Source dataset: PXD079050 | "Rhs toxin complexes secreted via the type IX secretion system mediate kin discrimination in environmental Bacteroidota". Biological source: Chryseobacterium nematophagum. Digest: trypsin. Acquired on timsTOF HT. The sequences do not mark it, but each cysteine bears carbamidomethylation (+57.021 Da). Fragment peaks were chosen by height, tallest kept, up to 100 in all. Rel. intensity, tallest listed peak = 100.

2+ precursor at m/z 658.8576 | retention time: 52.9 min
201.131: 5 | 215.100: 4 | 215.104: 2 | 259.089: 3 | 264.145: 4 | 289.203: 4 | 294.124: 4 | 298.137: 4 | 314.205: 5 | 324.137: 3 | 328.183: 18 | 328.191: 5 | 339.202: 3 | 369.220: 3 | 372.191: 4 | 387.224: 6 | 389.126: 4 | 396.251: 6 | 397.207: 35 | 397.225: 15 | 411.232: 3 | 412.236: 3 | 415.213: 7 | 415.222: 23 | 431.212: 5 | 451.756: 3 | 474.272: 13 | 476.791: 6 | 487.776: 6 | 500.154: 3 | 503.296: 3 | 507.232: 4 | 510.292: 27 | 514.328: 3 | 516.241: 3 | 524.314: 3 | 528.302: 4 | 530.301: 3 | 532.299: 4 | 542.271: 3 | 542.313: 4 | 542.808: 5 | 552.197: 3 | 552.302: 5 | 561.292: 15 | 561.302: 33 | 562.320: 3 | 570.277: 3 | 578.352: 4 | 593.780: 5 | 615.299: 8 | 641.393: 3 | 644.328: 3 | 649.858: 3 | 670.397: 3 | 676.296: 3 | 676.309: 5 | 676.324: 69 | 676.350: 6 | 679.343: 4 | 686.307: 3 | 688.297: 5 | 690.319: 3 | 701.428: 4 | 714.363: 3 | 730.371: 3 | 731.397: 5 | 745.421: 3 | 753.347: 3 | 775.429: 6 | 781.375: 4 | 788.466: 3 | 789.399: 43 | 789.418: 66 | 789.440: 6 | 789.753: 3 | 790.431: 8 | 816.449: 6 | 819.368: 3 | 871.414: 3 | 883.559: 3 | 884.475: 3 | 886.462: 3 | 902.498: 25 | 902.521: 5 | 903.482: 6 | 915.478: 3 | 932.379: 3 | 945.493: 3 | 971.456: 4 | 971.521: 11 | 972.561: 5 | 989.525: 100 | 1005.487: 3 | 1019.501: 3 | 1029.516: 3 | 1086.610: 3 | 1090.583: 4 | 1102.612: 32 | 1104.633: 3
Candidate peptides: {"DVISLLDSGELR": "almost certain, 99%"}
Modifications: none
Formula: C56H97N15O21
Calculated mass: 1315.6983 Da
Cleavages seen: 8 of 11
Precursor neutral mass: 1315.701 Da
Order not shown by the fragments: D1-V2, G9-E10, L11-R12
Assigned peaks:
- 215.104: b2+
- 328.183: b3+
- 387.224: a4+
- 397.207: b4-H2O+
- 415.222: b4+
- 451.756: y8++
- 474.272: y4+
- 510.292: b5-H2O+
- 528.302: b5+
- 542.808: y10-H2O++
- 561.302: y5+
- 641.393: b6+
- 649.858: p-H2O++
- 676.324: y6+
- 789.418: y7+
- 884.475: y8-H2O+
- 902.498: y8+
- 971.521: y9-H2O+
- 989.525: y9+
- 1029.516: b10+
- 1102.612: y10+